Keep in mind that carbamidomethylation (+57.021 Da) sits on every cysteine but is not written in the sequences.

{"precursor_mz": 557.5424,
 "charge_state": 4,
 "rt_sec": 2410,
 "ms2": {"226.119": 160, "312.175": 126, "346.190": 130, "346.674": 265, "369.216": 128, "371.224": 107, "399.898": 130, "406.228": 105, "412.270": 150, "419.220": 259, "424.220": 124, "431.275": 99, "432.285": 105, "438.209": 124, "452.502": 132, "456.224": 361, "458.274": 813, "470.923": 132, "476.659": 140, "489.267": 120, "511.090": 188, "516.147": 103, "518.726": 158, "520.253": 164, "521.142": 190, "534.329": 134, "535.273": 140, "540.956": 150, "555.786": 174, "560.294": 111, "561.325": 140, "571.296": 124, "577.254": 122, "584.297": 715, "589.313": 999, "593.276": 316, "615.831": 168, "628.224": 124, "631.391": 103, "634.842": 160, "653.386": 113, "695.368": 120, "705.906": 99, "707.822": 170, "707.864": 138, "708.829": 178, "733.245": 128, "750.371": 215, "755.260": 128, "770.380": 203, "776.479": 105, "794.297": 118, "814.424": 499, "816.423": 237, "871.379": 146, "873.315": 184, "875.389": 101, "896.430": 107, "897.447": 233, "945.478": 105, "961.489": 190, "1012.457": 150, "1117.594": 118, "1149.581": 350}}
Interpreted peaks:
  589.313 b5
  458.274 b4
  584.297 y11^2
  814.424 b7
  456.224 y4
  1149.581 y11-H2O
  593.276 y5
  346.674 y6^2
  961.489 b8
  555.786 y10^2
  615.831 b11^2
  226.119 internal PQ
  438.209 y4-H2O
  571.296 b5-H2O
  1117.594 b10
  371.224 internal VGLT
  896.430 y8
Ranked matches:
1. RSTIMPQFVGLTFGVHN[Deamidated]GHK (confidence 85%)
Modified residues: deamidation on N17
Chemical formula: C100H155N29O27S
Calculated monoisotopic mass: 2226.1368 Da
Intensity explained: 45%
Bond coverage: 11 of 19
Taxon: Caulobacter vibrioides
Measured neutral mass: 2226.140 Da
Residues the ladder does not order: R1-I4, P6-Q7, F13-G14, N17-K20

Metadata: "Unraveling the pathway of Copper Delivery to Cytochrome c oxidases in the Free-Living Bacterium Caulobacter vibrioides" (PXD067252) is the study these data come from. The biological material was derived from Caulobacter vibrioides NA1000. Recorded for this sample: strain: NA1000; material: whole cells. Digestion of the proteins employed trypsin. Mass spectrometer used: timsTOF Pro.